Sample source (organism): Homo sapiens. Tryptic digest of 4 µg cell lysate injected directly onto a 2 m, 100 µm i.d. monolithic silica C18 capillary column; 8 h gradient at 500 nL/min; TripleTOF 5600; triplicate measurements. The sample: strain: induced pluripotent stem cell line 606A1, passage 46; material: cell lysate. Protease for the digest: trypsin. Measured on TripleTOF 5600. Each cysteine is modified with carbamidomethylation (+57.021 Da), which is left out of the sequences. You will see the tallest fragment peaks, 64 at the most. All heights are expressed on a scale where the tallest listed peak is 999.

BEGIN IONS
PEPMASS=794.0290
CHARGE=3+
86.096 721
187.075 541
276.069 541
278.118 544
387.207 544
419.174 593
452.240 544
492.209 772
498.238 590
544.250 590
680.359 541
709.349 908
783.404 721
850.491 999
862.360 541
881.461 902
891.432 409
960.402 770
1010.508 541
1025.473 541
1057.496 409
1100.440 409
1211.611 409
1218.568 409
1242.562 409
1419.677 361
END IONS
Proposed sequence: DPEWASEPILEGSDSSETFRK
ID confidence: tentative, 60%
Runners-up: none
Assignments:
86.096 → Imm-L/I
783.404 → y14++
891.432 → y16++
1025.473 → b9
1242.562 → y11